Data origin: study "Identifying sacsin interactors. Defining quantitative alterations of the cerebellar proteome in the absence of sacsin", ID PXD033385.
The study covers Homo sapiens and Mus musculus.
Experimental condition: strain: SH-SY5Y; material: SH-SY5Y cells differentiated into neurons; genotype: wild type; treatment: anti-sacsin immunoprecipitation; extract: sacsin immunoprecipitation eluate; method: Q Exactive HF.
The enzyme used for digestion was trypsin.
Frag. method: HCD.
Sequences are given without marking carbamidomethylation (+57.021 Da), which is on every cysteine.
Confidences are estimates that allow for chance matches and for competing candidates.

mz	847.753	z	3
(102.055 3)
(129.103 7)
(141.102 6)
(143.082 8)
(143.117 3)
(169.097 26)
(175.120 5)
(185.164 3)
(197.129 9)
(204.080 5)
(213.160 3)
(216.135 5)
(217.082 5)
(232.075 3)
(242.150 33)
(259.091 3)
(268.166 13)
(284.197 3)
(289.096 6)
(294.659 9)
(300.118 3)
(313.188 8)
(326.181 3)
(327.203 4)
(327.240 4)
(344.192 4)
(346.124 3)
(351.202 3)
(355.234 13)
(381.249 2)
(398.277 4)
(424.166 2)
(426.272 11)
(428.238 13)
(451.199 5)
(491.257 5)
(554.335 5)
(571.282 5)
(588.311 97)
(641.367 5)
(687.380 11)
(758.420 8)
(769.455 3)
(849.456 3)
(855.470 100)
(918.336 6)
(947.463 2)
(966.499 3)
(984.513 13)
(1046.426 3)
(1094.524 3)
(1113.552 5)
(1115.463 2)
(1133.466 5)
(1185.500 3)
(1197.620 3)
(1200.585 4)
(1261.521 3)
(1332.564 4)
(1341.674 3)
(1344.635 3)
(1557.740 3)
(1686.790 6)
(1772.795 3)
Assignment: AAVLAQSKPSDEGSSEEPAVPSGTAR
Probability correct: 0.99
Calculated monoisotopic mass: 2540.2354 Da
Backbone bonds with an ion: 17 of 25
Source protein: Rho GTPase-activating protein 36 (ARHGAP36, Q6ZRI8)
Protein's organism: Homo sapiens
Precursor neutral mass: 2540.237 Da
Order not fixed by the main ion series: P9-E12, G13-S14, S22-A25
Interpreted peaks:
(102.055 3) = immonium E
(129.103 7) = unassigned
(141.102 6) = int. PA-CO
(143.082 8) = b2
(143.117 3) = unassigned
(169.097 26) = int. PA
(175.120 5) = y1
(185.164 3) = int. VL-CO
(197.129 9) = int. VP
(204.080 5) = unassigned
(213.160 3) = int. VL
(216.135 5) = int. SK
(217.082 5) = int. SE
(232.075 3) = unassigned
(242.150 33) = b3
(259.091 3) = int. EE
(268.166 13) = int. PAV
(284.197 3) = int. AVL
(289.096 6) = unassigned
(294.659 9) = y6++
(300.118 3) = int. PSD
(313.188 8) = int. LAQ
(326.181 3) = unassigned
(327.203 4) = unassigned
(327.240 4) = a4
(344.192 4) = y7++
(346.124 3) = int. SEE
(351.202 3) = unassigned
(355.234 13) = b4
(381.249 2) = unassigned
(398.277 4) = a5
(424.166 2) = unassigned
(426.272 11) = b5
(428.238 13) = y9++
(451.199 5) = unassigned
(491.257 5) = y5
(554.335 5) = b6
(571.282 5) = y6-NH3
(588.311 97) = y6
(641.367 5) = b7
(687.380 11) = y7
(758.420 8) = y8
(769.455 3) = b8
(849.456 3) = unassigned
(855.470 100) = y9
(918.336 6) = unassigned
(947.463 2) = unassigned
(966.499 3) = y10-H2O
(984.513 13) = y10
(1046.426 3) = unassigned
(1094.524 3) = unassigned
(1113.552 5) = y11
(1115.463 2) = unassigned
(1133.466 5) = unassigned
(1185.500 3) = unassigned
(1197.620 3) = b12
(1200.585 4) = y12
(1261.521 3) = unassigned
(1332.564 4) = unassigned
(1341.674 3) = b14
(1344.635 3) = y14
(1557.740 3) = b16
(1686.790 6) = b17
(1772.795 3) = y18